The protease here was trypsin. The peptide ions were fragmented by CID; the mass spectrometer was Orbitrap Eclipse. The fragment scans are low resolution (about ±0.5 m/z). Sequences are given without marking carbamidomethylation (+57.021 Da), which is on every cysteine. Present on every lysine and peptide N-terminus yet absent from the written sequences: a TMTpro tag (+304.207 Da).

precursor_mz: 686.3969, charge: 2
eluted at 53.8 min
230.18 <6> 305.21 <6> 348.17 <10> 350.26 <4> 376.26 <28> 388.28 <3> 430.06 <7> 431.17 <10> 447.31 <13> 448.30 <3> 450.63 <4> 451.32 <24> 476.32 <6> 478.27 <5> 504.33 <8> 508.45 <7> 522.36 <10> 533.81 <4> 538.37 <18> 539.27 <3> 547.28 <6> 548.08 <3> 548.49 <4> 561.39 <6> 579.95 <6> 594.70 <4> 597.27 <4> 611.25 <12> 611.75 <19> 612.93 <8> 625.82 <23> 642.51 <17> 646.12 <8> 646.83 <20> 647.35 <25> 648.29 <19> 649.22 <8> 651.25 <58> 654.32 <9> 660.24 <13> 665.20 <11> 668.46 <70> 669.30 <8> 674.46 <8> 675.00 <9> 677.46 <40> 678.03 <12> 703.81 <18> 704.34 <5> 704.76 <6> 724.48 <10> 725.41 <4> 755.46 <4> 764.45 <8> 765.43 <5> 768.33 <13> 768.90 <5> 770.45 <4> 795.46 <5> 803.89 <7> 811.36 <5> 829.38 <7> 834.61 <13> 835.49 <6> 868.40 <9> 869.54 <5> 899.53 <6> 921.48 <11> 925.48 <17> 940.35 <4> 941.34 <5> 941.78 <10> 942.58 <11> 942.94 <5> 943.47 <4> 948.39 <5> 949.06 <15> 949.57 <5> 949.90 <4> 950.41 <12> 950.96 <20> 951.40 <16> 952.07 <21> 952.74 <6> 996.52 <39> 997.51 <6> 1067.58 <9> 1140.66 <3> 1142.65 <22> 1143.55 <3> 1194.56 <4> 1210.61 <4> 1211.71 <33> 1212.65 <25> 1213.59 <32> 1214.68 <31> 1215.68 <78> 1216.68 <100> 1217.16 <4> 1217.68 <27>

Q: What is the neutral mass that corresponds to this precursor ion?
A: Evaluating 2 × (m/z − 1.00728) gives 1370.779 Da.

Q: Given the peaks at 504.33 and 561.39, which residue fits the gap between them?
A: The gap equals 57.06 and corresponds to glycine (G), which has a residue mass of 57.02.

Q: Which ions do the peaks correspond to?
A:
- a1, 348.17
- b1, 376.26
- b2, 447.31
- b2 13C, 448.30
- y1, 451.32
- a3, 476.32
- b3, 504.33
- y2, 538.37
- y2 13C, 539.27
- b4, 561.39
- precursor-H2O++, 677.46
- y3, 724.48
- y3 13C, 725.41
- y4, 811.36
- y5, 868.40
- y5 13C, 869.54
- b7, 921.48
- y6, 925.48
- y7, 996.52
- y7 13C, 997.51

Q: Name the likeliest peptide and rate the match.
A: AAGGSWSK
Chance of being right: 99%

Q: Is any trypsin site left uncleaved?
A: Missed cleavages: none.

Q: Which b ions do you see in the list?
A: b1, b2, b3, b4 and b7.